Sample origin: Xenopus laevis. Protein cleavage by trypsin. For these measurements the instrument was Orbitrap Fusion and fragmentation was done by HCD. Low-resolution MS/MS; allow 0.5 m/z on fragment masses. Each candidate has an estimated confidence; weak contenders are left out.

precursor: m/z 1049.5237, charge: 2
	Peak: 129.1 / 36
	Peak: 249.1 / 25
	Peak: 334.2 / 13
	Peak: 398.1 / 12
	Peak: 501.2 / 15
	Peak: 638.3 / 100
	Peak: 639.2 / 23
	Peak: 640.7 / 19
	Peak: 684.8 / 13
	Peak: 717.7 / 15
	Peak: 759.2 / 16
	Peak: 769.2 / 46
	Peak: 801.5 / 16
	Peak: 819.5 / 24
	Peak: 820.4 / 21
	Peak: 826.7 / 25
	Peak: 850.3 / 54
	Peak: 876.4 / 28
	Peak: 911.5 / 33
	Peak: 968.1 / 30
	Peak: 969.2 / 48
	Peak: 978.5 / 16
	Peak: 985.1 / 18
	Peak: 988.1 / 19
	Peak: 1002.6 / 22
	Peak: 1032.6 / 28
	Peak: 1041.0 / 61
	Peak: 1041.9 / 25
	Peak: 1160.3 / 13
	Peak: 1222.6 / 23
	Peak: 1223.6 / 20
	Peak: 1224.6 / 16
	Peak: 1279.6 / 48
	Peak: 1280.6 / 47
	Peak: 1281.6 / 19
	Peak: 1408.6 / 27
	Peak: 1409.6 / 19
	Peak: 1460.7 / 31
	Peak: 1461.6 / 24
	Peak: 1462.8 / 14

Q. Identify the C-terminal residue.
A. Tyrosine, symbol Y.

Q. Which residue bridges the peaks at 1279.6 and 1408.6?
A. The match is glutamate (E): gap 129.0, residue mass 129.0.

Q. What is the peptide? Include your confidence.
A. YLGLDKEGPFKPDHYRY (firm)

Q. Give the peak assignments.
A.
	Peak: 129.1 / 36 [none]
	Peak: 249.1 / 25 [a2+]
	Peak: 334.2 / 13 [b3+]
	Peak: 398.1 / 12 [none]
	Peak: 501.2 / 15 [y3+]
	Peak: 638.3 / 100 [y4+]
	Peak: 639.2 / 23 [y4+ iso1]
	Peak: 640.7 / 19 [none]
	Peak: 684.8 / 13 [none]
	Peak: 717.7 / 15 [none]
	Peak: 759.2 / 16 [none]
	Peak: 769.2 / 46 [y12++]
	Peak: 801.5 / 16 [none]
	Peak: 819.5 / 24 [b7+]
	Peak: 820.4 / 21 [none]
	Peak: 826.7 / 25 [y13++]
	Peak: 850.3 / 54 [y6+]
	Peak: 876.4 / 28 [b8+]
	Peak: 911.5 / 33 [y15++]
	Peak: 968.1 / 30 [y16++]
	Peak: 969.2 / 48 [none]
	Peak: 978.5 / 16 [y7+]
	Peak: 985.1 / 18 [none]
	Peak: 988.1 / 19 [none]
	Peak: 1002.6 / 22 [none]
	Peak: 1032.6 / 28 [none]
	Peak: 1041.0 / 61 [none]
	Peak: 1041.9 / 25 [none]
	Peak: 1160.3 / 13 [none]
	Peak: 1222.6 / 23 [y9+]
	Peak: 1223.6 / 20 [y9+ iso1]
	Peak: 1224.6 / 16 [none]
	Peak: 1279.6 / 48 [y10+]
	Peak: 1280.6 / 47 [y10+ iso1]
	Peak: 1281.6 / 19 [none]
	Peak: 1408.6 / 27 [y11+]
	Peak: 1409.6 / 19 [y11+ iso1]
	Peak: 1460.7 / 31 [b13+]
	Peak: 1461.6 / 24 [b13+ iso1]
	Peak: 1462.8 / 14 [none]

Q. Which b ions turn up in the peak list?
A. b3, b7, b8 and b13.